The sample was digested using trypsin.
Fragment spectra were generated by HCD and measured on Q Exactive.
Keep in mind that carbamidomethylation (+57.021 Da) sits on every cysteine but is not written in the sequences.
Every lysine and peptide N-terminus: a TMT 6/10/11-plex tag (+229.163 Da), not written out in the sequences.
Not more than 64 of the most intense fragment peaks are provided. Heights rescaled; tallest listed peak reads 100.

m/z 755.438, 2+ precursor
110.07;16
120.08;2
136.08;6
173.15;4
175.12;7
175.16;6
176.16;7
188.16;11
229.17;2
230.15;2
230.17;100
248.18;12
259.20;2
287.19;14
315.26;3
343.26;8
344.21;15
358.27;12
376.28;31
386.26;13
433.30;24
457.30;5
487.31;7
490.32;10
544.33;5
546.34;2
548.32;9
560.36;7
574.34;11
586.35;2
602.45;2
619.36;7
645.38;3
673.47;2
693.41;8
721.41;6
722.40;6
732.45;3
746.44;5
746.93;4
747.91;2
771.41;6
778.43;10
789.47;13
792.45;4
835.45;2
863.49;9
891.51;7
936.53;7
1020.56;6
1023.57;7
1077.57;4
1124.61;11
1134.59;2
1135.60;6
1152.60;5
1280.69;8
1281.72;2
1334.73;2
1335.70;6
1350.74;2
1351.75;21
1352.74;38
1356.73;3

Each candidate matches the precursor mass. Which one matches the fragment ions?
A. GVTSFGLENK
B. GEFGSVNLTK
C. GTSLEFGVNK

GVTSFGLENK, candidate A. The matched b and y ions number 17 for A, 3 for B and 5 for C.

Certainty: confident, 99%
Ion assignments: 120.08 = Imm-F, 230.17 = intact tag, 259.20 = a1, 287.19 = b1, 358.27 = a2, 376.28 = y1, 386.26 = b2, 487.31 = b3, 490.32 = y2, 546.34 = a4, 574.34 = b4, 619.36 = y3, 693.41 = a5, 721.41 = b5, 732.45 = y4, 746.44 = precursor-H2O(2+), 746.93 = precursor-NH3(2+), 778.43 = b6, 789.47 = y5, 891.51 = b7, 936.53 = y6, 1020.56 = b8, 1023.57 = y7, 1124.61 = y8, 1134.59 = b9